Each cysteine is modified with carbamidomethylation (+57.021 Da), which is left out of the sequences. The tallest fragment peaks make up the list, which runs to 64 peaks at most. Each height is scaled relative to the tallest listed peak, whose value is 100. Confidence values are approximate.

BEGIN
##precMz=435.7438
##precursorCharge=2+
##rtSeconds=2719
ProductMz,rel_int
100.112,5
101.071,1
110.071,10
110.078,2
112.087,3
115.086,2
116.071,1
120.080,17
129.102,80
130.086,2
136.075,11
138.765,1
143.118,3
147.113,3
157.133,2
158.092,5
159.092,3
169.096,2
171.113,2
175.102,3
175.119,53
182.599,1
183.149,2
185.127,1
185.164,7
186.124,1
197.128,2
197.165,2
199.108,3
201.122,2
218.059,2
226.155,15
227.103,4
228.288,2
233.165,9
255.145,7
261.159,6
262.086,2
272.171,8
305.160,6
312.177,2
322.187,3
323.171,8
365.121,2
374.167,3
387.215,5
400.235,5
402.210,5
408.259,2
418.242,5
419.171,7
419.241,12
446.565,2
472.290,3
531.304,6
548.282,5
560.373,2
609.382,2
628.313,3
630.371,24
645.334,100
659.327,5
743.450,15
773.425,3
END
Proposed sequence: PKPEFPR (confidence 0.99)
Theoretical neutral mass: 869.4759 Da
Protein match: Large ribosomal subunit protein uL24m (MRPL24, Q96A35)
Precursor neutral mass: 869.473 Da
Peptide ends: one end was not made by the enzyme
Residues the ladder does not order: none
Fragment matches: 645.334 (y5), 175.119 (y1), 120.080 (immonium F), 226.155 (b2), 419.241 (y3), 323.171 (y5++), 272.171 (y2), 255.145 (y2-NH3), 548.282 (y4), 158.092 (y1-NH3), 387.215 (y6++), 402.210 (y3-NH3), 227.103 (int. PE), 628.313 (y5-NH3), 199.108 (int. PE-CO), 773.425 (y6), 112.087 (immonium R-NH3)

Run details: Sample from Homo sapiens. Conditions of this sample: material: retinal pigment epithelium, organelle-enriched fraction; clinical group: early AMD (Minnesota Grading System stage 2). Digestion of the proteins employed trypsin. Mass spectrometer: Orbitrap Fusion Lumos.